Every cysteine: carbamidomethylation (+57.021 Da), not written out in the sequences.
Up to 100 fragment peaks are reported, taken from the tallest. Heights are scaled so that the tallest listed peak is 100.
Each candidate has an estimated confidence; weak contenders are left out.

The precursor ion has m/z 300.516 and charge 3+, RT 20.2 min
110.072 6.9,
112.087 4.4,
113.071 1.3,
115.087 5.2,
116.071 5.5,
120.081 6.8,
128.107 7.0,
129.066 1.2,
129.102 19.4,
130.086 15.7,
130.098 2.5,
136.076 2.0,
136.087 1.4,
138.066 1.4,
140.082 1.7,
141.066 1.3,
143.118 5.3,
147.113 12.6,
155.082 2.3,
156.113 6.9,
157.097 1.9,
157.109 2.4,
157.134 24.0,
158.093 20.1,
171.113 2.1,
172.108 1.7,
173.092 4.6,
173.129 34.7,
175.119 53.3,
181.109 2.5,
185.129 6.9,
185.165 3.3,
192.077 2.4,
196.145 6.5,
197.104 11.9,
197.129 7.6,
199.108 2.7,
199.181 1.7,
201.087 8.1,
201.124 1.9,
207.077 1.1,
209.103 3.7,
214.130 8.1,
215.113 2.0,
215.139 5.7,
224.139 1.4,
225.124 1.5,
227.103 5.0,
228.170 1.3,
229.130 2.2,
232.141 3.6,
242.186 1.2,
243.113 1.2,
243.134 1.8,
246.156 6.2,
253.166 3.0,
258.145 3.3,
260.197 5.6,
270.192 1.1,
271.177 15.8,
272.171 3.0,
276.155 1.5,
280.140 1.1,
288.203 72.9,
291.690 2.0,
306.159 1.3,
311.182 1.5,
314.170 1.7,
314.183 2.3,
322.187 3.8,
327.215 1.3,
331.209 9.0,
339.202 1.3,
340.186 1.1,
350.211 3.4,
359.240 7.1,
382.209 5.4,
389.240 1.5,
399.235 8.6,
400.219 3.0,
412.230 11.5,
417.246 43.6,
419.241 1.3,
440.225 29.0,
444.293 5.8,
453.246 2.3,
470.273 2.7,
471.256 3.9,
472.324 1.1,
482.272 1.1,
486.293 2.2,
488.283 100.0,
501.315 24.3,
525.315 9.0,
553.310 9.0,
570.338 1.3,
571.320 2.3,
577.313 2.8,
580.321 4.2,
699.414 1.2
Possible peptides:
  SIGRPELK - 0.90
Mods: none; Elemental formula: C39H70N12O12; Theoretical neutral mass: 898.5236 Da; Backbone bonds with an ion: 6 of 7; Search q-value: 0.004; Stretches of unproven order: S1-I2
Assignments: 112.087 = immonium R-NH3, 129.102 = y1-H2O, 130.086 = y1-NH3, 147.113 = y1, 173.129 = a2, 201.124 = b2, 242.186 = y2-H2O, 258.145 = b3, 260.197 = y2, 350.211 = y6++, 389.240 = y3, 486.293 = y4, 699.414 = y6

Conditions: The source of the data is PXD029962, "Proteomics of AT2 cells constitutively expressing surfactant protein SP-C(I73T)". Sample: Mus musculus. Proteomic comparison of isolated lung alveolar type 2 cells from postnatal day 21 mice. Mice carry the surfactant protein C I73T knock-in mutation, with or without AT2-specific Emc3 deletion, and are compared with controls. The aim is to see how Emc3 loss changes the proteome altered by the mutation. Recorded for this sample: strain: C57BL/6J; material: isolated lung alveolar type 2 cells; genotype: Sftpc I73T knock-in (I73T/CreERT). Enzymatic digestion was performed using trypsin. Spectra were acquired by HCD fragmentation; the instrument was Q Exactive HF.